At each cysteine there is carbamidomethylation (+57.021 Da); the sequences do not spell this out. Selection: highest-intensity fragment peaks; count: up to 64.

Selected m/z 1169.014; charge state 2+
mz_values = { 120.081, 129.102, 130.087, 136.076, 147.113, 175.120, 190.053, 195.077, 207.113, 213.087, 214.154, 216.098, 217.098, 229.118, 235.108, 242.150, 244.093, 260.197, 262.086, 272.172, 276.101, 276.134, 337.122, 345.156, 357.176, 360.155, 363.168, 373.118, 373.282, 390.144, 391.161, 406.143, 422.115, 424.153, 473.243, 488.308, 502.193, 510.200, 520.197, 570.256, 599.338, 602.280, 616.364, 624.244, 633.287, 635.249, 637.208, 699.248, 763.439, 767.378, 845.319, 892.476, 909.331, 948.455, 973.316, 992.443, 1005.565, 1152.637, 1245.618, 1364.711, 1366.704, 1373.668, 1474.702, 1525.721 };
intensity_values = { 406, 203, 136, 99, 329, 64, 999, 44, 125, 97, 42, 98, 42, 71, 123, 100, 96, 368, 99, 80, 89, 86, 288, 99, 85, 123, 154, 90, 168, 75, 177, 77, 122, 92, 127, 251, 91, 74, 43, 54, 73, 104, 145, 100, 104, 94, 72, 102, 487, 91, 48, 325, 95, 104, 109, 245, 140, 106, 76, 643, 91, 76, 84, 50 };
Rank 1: (+42.01)-M(+15.99)FSQM(+15.99)NCPDFLEFQDILK (99%)
Modified residues: acetylation on the N-terminus, oxidation on M1 and oxidation on M5 | Formula: C103H153N23O33S3 | Matched intensity: 83% | Residues the ladder does not order: Q4-M5, N6-C7, P8-D9
Fragment annotation: 147.11: y1; 260.20: y2; 373.28: y3; 488.31: y4; 616.36: y5; 763.44: y6; 892.48: y7; 1005.57: y8; 1152.64: y9; 1364.71: y11; 190.05: b1; 337.12: b2; 424.15: b3; 699.25: b5; 973.32: b7; 129.10: y1-18; 130.09: y1-17; 599.34: y5-17; 992.44: y16-17^2; 360.16: b3-64; 406.14: b3-18; 635.25: b5-64; 207.11: internal FS-28; 213.09: internal PD; 216.10: internal SQ; 217.10: internal FS-18; 229.12: internal DI; 235.11: internal FS; 244.09: internal QD; 262.09: internal M(+15.99)N; 276.10: internal QM(+15.99); 276.13: internal FQ; 345.16: internal FSQ-18; 357.18: internal QDI; 363.17: internal FSQ; 373.12: internal CPD; 390.14: internal QM(+15.99)N; 391.16: internal FQD; 422.12: internal M(+15.99)NC; 473.24: internal PDFL; 510.20: internal FSQM(+15.99); 602.28: internal PDFLE; 120.08: Imm-F

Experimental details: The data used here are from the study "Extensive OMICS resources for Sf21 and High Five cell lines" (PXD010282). Species in the dataset: Spodoptera frugiperda and Trichoplusia ni. Recorded for this sample: strain: Sf21; material: cells; extract: tryptic peptides, high pH reversed-phase prefractionated; method: MaxQuant Andromeda peak list, HCD FTMS. Cleaved with trypsin. Fragment m/z values are singly charged equivalents where a charge could be assigned, and as recorded otherwise.